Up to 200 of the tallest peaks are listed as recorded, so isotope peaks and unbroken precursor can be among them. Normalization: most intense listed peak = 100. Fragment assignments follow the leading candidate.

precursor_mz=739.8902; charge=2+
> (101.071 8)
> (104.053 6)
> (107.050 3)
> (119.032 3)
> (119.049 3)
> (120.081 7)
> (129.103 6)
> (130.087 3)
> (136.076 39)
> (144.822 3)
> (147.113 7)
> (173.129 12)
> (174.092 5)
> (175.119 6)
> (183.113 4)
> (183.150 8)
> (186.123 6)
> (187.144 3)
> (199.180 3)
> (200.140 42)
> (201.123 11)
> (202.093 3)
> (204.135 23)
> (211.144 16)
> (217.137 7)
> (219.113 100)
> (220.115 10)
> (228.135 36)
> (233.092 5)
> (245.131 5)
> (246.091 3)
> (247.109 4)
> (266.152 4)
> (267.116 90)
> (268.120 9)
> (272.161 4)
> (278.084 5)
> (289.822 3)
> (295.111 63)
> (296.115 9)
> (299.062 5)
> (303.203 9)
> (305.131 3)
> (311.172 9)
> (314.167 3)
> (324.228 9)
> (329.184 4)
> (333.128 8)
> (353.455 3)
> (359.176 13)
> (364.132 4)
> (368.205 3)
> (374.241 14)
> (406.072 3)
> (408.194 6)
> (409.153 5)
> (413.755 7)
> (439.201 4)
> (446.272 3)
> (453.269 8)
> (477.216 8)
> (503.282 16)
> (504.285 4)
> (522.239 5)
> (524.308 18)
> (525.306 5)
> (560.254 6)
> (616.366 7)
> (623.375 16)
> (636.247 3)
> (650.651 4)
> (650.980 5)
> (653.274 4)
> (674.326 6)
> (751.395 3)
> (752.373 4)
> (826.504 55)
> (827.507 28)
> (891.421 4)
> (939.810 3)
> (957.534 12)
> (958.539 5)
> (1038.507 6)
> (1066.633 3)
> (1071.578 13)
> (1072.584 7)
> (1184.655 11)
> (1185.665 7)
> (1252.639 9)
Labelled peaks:
ion	m/z
immonium M	104.053
y1-H2O	129.103
y1-NH3	130.087
immonium Y	136.076
y1	147.113
int PL-CO	183.150
y2-H2O	186.123
int LN-CO	200.140
y2	204.135
int PL	211.144
int ML-CO	217.137
int LN	228.135
int ML	245.131
int NM	246.091
a2	267.116
a2 isotope	268.120
b2	295.111
b2 isotope	296.115
y3	303.203
int PLI	324.228
int MLN	359.176
y4	374.241
b3	408.194
y8²⁺	413.755
int PLIE	453.269
y5	503.282
y5 isotope	504.285
b4	522.239
int PLIEA	524.308
y6	616.366
int PLIEAV	623.375
b5-NH3	636.247
b5	653.274
y8	826.504
y8 isotope	827.507
y9	957.534
y9 isotope	958.539
y10	1071.578
y10 isotope	1072.584
y11	1184.655
y11 isotope	1185.665
Sequence: YMLNMPLIEAVGK (confidence 99%)
Chemical formula: C67H111N15O18S2
Calculated mass: 1477.7673 Da
Bond coverage: 10 of 12
Protein match: Apolipoprotein B-100 (apoba, A0A1S3SQ44)
Measured neutral mass: 1477.766 Da

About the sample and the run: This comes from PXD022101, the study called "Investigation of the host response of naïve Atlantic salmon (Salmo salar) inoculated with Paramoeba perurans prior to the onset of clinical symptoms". The sample was taken from Salmo salar. Sample details: material: blood serum. Peptides were produced with trypsin as the protease. Instrument and fragmentation method: Q Exactive, HCD.